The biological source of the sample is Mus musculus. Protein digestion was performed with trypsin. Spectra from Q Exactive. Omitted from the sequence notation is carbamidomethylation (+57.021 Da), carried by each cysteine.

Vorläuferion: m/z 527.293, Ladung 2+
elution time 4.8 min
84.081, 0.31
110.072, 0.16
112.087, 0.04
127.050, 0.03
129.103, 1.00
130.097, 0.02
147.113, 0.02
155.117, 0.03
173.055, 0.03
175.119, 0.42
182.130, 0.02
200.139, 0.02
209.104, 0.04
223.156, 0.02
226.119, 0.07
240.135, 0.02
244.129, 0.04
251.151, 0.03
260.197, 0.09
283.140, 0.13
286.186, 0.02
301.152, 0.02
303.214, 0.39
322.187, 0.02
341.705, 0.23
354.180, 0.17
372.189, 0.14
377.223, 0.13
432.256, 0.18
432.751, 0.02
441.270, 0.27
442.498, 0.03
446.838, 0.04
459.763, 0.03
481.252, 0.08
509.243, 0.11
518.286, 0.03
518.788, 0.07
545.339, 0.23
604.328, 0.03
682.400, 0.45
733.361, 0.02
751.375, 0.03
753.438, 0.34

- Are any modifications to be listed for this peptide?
  No reportable modification.

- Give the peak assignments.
  175.119 = y1, 303.214 = y2, 432.256 = y3, 545.339 = y4, 682.400 = y5, 341.705 = y5^2, 753.438 = y6, 377.223 = y6^2, 441.270 = y7^2, 173.055 = b2, 301.152 = b3, 372.189 = b4, 509.243 = b5, 751.375 = b7, 286.186 = y2-NH3, 283.140 = b3-H2O, 354.180 = b4-H2O, 733.361 = b7-H2O, 481.252 = a5, 518.286 = prec-H2O^2, 200.139 = internal KA, 209.104 = internal AH, 223.156 = internal HI-CO, 244.129 = internal DK, 251.151 = internal HI, 322.187 = internal AHI, 84.081 = Imm-K-NH3, 110.072 = Imm-H, 112.087 = Imm-R-NH3

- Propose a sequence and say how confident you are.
  GDKAHIEKR
Certainty: 0.99

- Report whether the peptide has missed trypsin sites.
  Count: 2. Location: after K3 and K8.

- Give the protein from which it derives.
  60 kDa heat shock protein, mitochondrial (Hspd1, P63038), residues 362 to 370.